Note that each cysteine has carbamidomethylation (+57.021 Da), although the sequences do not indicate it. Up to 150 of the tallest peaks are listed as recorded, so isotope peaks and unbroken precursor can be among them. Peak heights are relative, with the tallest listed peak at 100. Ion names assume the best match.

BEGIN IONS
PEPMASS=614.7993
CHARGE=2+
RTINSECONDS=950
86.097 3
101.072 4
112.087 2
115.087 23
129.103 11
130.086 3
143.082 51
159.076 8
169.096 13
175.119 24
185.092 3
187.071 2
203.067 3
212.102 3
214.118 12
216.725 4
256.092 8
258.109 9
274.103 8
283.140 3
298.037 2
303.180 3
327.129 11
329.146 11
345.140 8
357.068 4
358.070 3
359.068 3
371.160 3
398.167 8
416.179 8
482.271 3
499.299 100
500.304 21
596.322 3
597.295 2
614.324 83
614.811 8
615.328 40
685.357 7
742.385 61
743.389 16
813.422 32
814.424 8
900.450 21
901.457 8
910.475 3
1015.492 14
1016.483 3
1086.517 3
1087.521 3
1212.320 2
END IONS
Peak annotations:
mz,ion
175.119,y(1)
303.180,y(2)
499.299,y(4)
685.357,y(6)
742.385,y(7)
813.422,y(8)
900.450,y(9)
1086.517,y(11)
143.082,b(2)
214.118,b(3)
329.146,b(4)
416.179,b(5)
482.271,y(4)-NH3
597.295,y(5)-NH3
398.167,b(5)-H2O
115.087,a(2)
159.076,internal SA
187.071,internal AD
203.067,internal DS
256.092,internal ADS-H2O
258.109,internal AAD
274.103,internal ADS
345.140,internal AADS
101.072,immonium Q
112.087,immonium R-NH3
500.304,y(4) isotope
743.389,y(7) isotope
814.424,y(8) isotope
901.457,y(9) isotope
1087.521,y(11) isotope
Putative peptide: AAADSAGADPVQR (almost certain)
Calculated mass: 1227.5844 Da
Mass error: -0.3 ppm
Intensity explained: 68%
Backbone bonds with an ion: 9 of 12
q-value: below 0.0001
Source protein: TetR Transcriptional regulator (FRAAL3853, Q0RJ19)
Location: 78-90
Species: Frankia alni
Residues the ladder does not order: A8-D9, P10-V11

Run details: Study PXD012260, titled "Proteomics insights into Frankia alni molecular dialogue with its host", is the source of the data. Organism(s): Frankia alni ACN14a. Conditions of this sample: strain: ACN14a. Protein digestion was performed with trypsin. Instrument = Q Exactive.